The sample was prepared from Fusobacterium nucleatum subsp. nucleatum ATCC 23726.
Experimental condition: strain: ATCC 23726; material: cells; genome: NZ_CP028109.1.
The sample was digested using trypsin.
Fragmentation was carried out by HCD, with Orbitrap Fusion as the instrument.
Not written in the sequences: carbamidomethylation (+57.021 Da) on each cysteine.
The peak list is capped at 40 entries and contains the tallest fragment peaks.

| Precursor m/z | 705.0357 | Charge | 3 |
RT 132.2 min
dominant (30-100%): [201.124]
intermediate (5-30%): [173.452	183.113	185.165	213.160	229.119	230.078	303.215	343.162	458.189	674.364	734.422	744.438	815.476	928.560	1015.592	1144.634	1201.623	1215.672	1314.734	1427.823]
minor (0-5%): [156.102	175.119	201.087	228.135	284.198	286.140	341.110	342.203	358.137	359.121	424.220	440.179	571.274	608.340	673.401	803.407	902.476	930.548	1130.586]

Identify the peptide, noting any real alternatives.
DLDNIDILAEVVEHINYK (secure, 99%)

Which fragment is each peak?
424.22 y(3)+; 674.36 y(5)+; 803.41 y(6)+; 902.48 y(7)+; 1130.59 y(9)+; 1201.62 y(10)+; 229.12 b(2)+; 458.19 b(4)+; 571.27 b(5)+; 440.18 b(4)-H2O+; 201.12 a(2)+; 201.09 int. AE; 228.14 int. NI; 230.08 int. DN; 342.20 int. IDI
Probably mixed in: DLNGDAVLVAESIAAQIEKR [z=3] - 175.12 y(1)+; 303.22 y(2)+; 343.16 b(3)+; 673.40 y(5)+; 744.44 y(6)+; 815.48 y(7)+; 928.56 y(8)+; 1015.59 y(9)+; 1144.63 y(10)+; 1215.67 y(11)+; 1314.73 y(12)+; 1427.82 y(13)+